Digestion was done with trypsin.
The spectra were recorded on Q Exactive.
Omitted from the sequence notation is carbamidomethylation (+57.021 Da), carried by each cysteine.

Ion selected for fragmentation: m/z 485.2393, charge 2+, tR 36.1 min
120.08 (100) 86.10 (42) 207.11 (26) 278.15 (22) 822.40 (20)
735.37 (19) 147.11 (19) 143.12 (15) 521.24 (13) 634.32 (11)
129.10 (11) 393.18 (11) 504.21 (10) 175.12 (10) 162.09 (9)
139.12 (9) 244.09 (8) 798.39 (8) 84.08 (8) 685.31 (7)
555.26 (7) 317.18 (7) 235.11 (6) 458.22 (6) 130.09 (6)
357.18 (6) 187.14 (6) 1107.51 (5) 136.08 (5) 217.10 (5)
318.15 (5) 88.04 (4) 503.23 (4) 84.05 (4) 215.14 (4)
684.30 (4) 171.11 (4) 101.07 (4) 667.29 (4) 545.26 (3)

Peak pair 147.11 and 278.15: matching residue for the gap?
Observed difference: 131.04. Matching residue: methionine (M). Residue mass: 131.04.

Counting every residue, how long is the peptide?
Residue count: 8.

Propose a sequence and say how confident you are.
{"FSTLQDMK": 0.99}

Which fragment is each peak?
F immonium 120.08; L/I immonium 86.10; a2 207.11; y2 278.15; y7 822.40; y6 735.37; y1 147.11; y4 521.24; y5 634.32; y1-H2O 129.10; y3 393.18; y4-NH3 504.21; int QD 244.09; K-NH3 immonium 84.08; b2 235.11; int TLQD 458.22; y1-NH3 130.09; int LQD 357.18; int TL-CO 187.14; b2-H2O 217.10; b3-H2O 318.15; D immonium 88.04; y4-H2O 503.23; Q-NH3 immonium 84.05; int TL 215.14; Q immonium 101.07

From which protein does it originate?
Trigger factor (tig, A0AAE6M8H5, Treponema phagedenis), residues 276 to 283.

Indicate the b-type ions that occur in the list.
b2.